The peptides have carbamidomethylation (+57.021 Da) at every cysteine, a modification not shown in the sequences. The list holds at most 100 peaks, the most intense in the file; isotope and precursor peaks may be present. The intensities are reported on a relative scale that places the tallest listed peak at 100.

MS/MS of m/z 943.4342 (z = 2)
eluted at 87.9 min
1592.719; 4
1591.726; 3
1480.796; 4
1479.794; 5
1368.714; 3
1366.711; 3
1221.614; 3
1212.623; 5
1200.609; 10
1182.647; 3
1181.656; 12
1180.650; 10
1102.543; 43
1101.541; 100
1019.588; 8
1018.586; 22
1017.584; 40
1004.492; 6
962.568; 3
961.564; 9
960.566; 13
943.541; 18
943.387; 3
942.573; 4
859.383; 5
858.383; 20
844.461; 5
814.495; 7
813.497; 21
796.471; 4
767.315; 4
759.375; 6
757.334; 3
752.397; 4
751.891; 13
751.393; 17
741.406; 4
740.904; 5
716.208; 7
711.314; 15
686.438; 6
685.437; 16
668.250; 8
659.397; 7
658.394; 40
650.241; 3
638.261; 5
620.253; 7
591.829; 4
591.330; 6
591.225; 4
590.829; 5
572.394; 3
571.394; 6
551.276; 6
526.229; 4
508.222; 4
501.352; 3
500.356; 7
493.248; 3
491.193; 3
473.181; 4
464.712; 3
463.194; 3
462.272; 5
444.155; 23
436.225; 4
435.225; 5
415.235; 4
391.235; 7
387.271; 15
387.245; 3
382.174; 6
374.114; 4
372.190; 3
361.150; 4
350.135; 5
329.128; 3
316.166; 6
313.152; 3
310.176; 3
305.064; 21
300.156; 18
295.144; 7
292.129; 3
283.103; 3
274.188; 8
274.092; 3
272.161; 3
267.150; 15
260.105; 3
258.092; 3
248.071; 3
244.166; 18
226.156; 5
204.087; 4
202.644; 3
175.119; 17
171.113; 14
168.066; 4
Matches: {"FFSGSCVPCADPVAFPK": 0.99}
Formula: C86H124N20O24S2; Theoretical neutral mass: 1884.8539 Da; Explained intensity: 38%; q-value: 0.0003; Observed mass: 1884.854 Da; Peptide ends: one end was not made by the enzyme
Explained peaks:
y(2) 244.166
y(3) 391.235
y(4) 462.272
y(6) 658.394
y(8) 844.461
y(9) 1004.492
y(10) 1101.541
y(10) 2+ 551.276
y(11) 1200.609
y(15) 1591.726
b(2) 295.144
b(3) 382.174
b(5) 526.229
y(2)-H2O 226.156
b(5)-H2O 508.222
b(6)-H2O 668.250
b(7)-H2O 767.315
a(2) 267.150
FSG internal 292.129
AFP internal 316.166
PCA internal 329.128
PVAF internal 415.235
PCAD internal 444.155
y(6) iso1 659.397
y(10) iso1 1102.543
y(15) iso1 1592.719

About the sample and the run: Sampled organism(s): Mus musculus. Sample details: material: cerebrospinal fluid. Digestion was done with trypsin. Data were collected with HCD fragmentation on Q Exactive HF.